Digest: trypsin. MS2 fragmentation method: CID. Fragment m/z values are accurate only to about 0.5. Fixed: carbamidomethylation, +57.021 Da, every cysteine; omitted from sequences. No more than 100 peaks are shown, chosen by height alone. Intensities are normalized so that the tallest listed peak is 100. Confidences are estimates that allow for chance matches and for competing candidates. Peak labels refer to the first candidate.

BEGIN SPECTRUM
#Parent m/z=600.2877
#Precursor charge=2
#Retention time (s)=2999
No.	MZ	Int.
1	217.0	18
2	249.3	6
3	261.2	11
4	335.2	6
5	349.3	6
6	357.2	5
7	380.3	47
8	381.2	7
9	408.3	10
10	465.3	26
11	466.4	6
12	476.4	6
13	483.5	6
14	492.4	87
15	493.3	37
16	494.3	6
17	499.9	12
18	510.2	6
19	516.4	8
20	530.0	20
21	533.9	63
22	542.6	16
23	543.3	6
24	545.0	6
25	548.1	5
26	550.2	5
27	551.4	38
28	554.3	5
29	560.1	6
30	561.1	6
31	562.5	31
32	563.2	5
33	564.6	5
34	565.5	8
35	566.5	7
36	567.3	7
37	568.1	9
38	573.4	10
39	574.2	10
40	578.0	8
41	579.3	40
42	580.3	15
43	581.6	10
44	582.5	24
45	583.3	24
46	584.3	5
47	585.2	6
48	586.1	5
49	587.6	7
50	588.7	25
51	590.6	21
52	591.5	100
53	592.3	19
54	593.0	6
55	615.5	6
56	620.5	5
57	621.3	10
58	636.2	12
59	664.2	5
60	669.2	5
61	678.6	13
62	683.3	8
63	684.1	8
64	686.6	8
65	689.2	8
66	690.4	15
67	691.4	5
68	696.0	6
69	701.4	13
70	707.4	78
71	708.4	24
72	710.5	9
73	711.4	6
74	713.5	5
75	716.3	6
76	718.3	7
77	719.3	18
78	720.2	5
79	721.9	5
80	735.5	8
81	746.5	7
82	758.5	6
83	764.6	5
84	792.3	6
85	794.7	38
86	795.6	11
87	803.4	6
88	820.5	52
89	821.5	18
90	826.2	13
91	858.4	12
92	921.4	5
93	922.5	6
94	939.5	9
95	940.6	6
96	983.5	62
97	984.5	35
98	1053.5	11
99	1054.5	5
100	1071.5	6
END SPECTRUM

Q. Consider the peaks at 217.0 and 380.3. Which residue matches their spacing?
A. They sit 163.3 apart, and that matches tyrosine (Y) (residue mass 163.1).

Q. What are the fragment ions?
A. 261.2 y2; 408.3 y3; 465.3 y4; 579.3 y5; 707.4 y6; 820.5 y7; 983.5 y8; 492.4 y8^2+; 217.0 b2; 380.3 b3; 621.3 b5; 735.5 b6; 939.5 b8; 1053.5 b9; 690.4 y6-NH3; 803.4 y7-NH3; 718.3 b6-NH3; 921.4 b8-H2O; 922.5 b8-NH3; 591.5 precursor-H2O^2+; 381.2 b3 M+1; 466.4 y4 M+1; 580.3 y5 M+1; 691.4 y6-NH3 M+1; 708.4 y6 M+1; 821.5 y7 M+1; 940.6 b8 M+1; 984.5 y8 M+1; 1054.5 b9 M+1

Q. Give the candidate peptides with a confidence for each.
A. SEYIQNGFNK
Estimated confidence: 99%
Also possible: none close

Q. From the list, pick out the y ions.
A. y2, y3, y4, y5, y6, y7 and y8.

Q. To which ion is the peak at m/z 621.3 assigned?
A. m/z 621.3 corresponds to b5, i.e. the first 5 residues (SEYIQ), charge 1+.

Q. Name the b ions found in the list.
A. b2, b3, b5, b6, b8 and b9.